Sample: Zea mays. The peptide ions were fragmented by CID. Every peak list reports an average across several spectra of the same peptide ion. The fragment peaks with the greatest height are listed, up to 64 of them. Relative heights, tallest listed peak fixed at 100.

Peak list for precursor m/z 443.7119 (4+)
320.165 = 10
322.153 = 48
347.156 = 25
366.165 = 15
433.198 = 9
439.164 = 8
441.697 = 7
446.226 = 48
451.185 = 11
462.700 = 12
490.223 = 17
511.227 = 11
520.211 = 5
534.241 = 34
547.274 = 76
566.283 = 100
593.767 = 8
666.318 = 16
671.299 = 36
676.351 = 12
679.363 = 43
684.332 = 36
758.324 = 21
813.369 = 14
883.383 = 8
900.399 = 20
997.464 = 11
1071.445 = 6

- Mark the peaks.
    347.156 y3+
  441.697 y8-H2O++
  446.226 y4+
  451.185 internal PSEH
  490.223 y9-H2O++
  534.241 b4-NH3+
  547.274 y5+
  666.318 y6-H2O+
  671.299 b5-NH3+
  684.332 y6+
  758.324 b6-NH3+
  813.369 y7+
  883.383 y8-NH3+
  900.399 y8+
  997.464 y9+
  1071.445 b9-NH3+

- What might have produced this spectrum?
  QVHWHSPSEHTVDGR - 0.99

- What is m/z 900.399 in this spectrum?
  m/z 900.399 is identified as y8+, representing the last 8 residues (SEHTVDGR), charge 1+.

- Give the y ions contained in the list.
  y3, y4, y5, y6, y7, y8 and y9.